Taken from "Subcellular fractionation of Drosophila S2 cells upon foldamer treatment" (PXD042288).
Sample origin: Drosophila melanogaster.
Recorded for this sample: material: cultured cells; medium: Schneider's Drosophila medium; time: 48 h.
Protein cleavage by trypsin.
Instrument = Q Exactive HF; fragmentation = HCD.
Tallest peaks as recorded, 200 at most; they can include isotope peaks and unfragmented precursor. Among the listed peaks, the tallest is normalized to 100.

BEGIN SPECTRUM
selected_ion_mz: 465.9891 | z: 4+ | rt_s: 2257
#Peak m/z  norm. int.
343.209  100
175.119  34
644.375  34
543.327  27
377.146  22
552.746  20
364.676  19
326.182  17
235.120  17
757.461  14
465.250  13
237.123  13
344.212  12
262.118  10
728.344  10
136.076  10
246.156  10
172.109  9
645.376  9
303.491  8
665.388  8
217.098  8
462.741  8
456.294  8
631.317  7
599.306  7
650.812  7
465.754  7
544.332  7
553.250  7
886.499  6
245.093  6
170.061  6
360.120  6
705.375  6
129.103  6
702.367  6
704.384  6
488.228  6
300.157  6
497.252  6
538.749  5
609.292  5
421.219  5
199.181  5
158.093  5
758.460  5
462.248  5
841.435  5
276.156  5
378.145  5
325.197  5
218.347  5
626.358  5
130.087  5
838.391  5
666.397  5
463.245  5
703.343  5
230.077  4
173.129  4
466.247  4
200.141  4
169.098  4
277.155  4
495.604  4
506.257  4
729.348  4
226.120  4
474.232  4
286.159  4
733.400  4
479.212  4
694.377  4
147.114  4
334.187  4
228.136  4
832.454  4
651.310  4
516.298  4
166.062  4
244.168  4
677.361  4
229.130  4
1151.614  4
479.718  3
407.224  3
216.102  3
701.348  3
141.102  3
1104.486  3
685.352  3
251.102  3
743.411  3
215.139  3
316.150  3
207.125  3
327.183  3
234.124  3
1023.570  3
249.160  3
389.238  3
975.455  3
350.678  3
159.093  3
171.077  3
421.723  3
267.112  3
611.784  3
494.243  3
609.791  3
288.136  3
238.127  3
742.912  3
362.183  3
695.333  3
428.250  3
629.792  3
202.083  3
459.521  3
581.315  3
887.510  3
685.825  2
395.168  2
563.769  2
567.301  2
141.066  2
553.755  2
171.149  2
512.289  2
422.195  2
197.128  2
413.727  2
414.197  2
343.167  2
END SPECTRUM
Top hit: FNDPHVQHELTSIPAR - secure
Formula: C82H125N25O25 | Calculated monoisotopic mass: 1859.9278 Da | Mass error: -0.3 ppm | Cleavages seen: 13 of 15 | Protein: Hsc70Cb, isoform G (Hsp110, M9MSL3) | Residues: 75-90 | Measured neutral mass: 1859.927 Da | Stretches of unproven order: F1-N2, H5-V6
Interpreted peaks: 141.102 [internal-PA-CO], 158.093 [y1-NH3], 169.098 [internal-PA], 172.109 [y3++], 175.119 [y1], 197.128 [internal-LT-H2O], 200.141 [internal-VQ-CO], 202.083 [internal-ND-CO], 207.125 [internal-PH-CO], 215.139 [internal-LT], 228.136 [internal-VQ], 229.130 [y2-NH3], 230.077 [internal-ND], 234.124 [a2], 235.120 [internal-PH], 245.093 [b2-NH3], 246.156 [y2], 262.118 [b2], 267.112 [internal-HE], 325.197 [y3-H2O], 326.182 [y3-NH3], 327.183 [y3-NH3 iso1], 334.187 [internal-PHV], 343.209 [y3], 344.212 [y3 iso1], 360.120 [b3-NH3], 377.146 [b3], 395.168 [internal-QHE], 456.294 [y4], 462.248 [internal-PHVQ], 488.228 [b8++], 495.604 [y13+++], 512.289 [y9++], 543.327 [y5], 544.332 [y5 iso1], 552.746 [b9++], 553.250 [b9++ iso1], 553.755 [b9++ iso2], 567.301 [y10-H2O++], 599.306 [internal-PHVQH], 609.292 [b10++], 609.791 [b10++ iso1], 626.358 [y6-H2O], 644.375 [y6], 645.376 [y6 iso1], 650.812 [b11-H2O++], 651.310 [b11-H2O++ iso1], 694.377 [y12++], 703.343 [b12++], 742.912 [y13++], 743.411 [y13++ iso1], 757.461 [y7], 758.460 [y7 iso1], 838.391 [b7], 886.499 [y8], 887.510 [y8 iso1], 975.455 [b8], 1023.570 [y9], 1104.486 [b9], 1151.614 [y10]